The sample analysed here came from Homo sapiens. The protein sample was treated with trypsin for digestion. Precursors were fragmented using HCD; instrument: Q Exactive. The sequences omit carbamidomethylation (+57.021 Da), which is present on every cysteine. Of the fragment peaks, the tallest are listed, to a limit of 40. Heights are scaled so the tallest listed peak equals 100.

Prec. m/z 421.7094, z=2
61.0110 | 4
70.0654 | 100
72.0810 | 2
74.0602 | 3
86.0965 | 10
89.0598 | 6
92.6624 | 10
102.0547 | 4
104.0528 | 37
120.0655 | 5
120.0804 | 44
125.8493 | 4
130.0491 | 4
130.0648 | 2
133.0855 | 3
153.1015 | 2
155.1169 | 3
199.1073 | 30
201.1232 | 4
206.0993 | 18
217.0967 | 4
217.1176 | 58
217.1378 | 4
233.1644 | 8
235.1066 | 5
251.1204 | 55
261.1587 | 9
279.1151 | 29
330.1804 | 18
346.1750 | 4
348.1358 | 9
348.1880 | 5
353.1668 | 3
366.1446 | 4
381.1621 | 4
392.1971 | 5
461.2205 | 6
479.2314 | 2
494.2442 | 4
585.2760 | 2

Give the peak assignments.
120.07 y1 +T
217.12 y2 +P
279.12 b2 +MF
392.20 b3 +L
479.23 b4 +S
102.05 y1-H2O
199.11 y2-H2O
346.18 y3-H2O
461.22 b4-H2O
251.12 a2
201.12 int. LS
217.10 int. SF-H2O
233.16 int. FL-CO
235.11 int. SF
261.16 int. FL
330.18 int. FLS-H2O
348.19 int. FLS
70.07 imm P
74.06 imm T
86.10 imm L/I
104.05 imm M
120.08 imm F

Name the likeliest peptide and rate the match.
MFLSFPT
Assignment confidence: very likely

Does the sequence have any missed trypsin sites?
None.

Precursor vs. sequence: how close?
The calculated m/z is 421.7095, so the error is -0.2 ppm.